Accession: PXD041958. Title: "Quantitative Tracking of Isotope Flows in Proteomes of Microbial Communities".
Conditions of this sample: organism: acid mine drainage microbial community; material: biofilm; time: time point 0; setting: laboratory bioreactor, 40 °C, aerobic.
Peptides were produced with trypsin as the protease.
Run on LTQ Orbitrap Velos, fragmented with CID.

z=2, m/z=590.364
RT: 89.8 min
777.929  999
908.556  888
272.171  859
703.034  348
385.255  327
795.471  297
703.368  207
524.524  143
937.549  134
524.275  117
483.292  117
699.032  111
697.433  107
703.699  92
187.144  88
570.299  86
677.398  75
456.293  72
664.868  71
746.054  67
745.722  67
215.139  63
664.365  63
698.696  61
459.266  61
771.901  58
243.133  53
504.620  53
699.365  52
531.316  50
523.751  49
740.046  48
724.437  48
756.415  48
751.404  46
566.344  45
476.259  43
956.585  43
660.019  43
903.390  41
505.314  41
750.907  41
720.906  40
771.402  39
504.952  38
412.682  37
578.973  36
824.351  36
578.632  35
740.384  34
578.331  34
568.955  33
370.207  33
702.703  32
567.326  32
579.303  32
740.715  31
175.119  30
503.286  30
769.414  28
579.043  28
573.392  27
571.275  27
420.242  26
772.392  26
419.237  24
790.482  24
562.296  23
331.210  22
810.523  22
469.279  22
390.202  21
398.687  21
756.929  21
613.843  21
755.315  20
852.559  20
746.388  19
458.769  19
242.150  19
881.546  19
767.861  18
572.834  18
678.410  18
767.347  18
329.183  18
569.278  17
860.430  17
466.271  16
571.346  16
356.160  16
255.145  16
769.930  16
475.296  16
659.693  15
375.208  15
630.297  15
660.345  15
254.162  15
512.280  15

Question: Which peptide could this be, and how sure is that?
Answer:
- GIQAILQAIPR: near certain

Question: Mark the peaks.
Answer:
* 175.119 = y1
* 254.162 = y2-H2O
* 255.145 = y2-NH3
* 272.171 = y2
* 370.207 = b4
* 385.255 = y3
* 456.293 = y4
* 466.271 = b5-NH3
* 483.292 = b5
* 505.314 = y9(2+)
* 567.326 = y5-NH3
* 697.433 = y6
* 724.437 = b7
* 795.471 = b8
* 810.523 = y7
* 908.556 = b9

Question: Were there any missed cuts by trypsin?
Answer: No, none.

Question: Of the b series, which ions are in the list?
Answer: b4, b5, b7, b8 and b9.

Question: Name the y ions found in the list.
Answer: y1, y2, y3, y4, y6, y7 and y9.

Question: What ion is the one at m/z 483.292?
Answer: m/z 483.292 corresponds to b5, i.e. the first 5 residues (GIQAI), charge 1+.